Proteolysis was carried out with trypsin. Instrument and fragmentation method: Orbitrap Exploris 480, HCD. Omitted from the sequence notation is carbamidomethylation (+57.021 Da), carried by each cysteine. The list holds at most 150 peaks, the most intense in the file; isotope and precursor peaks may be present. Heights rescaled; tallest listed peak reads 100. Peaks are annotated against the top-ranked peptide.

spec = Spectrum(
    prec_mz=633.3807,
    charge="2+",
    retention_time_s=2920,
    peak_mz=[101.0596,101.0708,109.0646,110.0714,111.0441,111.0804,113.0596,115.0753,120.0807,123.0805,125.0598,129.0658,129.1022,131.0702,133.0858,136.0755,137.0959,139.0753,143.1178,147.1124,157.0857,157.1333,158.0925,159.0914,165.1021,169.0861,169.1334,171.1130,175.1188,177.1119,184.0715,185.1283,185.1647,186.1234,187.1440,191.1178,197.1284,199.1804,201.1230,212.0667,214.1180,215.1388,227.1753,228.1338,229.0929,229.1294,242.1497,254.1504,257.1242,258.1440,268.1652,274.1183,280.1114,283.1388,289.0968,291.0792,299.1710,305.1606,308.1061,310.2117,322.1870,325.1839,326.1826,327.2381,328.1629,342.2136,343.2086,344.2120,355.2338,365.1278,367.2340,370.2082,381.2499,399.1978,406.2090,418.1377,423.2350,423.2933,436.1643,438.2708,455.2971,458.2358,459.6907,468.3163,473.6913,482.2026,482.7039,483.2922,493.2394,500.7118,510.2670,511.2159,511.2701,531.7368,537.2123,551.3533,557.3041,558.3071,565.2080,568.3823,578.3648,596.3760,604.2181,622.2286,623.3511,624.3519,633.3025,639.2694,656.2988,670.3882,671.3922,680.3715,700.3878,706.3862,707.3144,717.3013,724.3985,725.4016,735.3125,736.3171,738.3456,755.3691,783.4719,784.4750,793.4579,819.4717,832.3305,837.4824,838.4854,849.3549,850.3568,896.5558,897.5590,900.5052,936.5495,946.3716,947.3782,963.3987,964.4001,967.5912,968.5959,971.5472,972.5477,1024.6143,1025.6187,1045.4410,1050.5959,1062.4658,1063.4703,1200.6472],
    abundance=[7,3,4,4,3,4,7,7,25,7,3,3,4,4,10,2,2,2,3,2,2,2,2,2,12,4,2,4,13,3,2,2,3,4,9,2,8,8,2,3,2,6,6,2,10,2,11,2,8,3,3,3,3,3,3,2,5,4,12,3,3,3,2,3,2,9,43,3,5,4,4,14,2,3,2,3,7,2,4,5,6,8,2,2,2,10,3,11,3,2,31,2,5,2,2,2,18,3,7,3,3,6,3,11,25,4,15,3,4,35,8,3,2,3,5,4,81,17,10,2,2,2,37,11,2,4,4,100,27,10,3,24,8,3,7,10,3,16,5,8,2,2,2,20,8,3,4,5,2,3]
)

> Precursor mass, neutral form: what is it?
A neutral mass of 1264.747 Da follows from (m/z − 1.00728) × 2.

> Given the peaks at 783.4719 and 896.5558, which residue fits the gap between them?
The gap equals 113.0839 and corresponds to leucine or isoleucine (L/I), which has a residue mass of 113.0841.

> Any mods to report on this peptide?
No modifications to list.

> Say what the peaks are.
- a2, 101.0708
- b2, 129.0658
- y1-17, 158.0925
- y1, 175.1188
- y2-17, 229.1294
- b3, 242.1497
- b4, 299.1710
- y3-17, 326.1826
- a5, 342.2136
- y3, 343.2086
- y3 M+1, 344.2120
- LGAL internal, 355.2338
- b5, 370.2082
- a6, 455.2971
- y4, 458.2358
- b6, 483.2922
- y5, 557.3041
- y5 M+1, 558.3071
- a7, 568.3823
- b7-18, 578.3648
- b7, 596.3760
- y6, 670.3882
- y6 M+1, 671.3922
- y7, 783.4719
- y7 M+1, 784.4750
- y8, 896.5558
- y8 M+1, 897.5590
- y9, 967.5912
- y9 M+1, 968.5959
- y10, 1024.6143
- y10 M+1, 1025.6187

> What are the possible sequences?
GALGALLLVDPAR [confident, 99%]
Looks chimeric with: FCGAEGLNNVITLSTFR (3+, m/z 633.65): b2 308.1061, y2 322.1870, b3 365.1278, y3 423.2350, b4 436.1643, y4 510.2670, b5 565.2080, b6 622.2286, y5 623.3511, y6 724.3985, b7 735.3125, y7 837.4824, b8 849.3549, y8 936.5495, b9 963.3987, y9 1050.5959, b10 1062.4658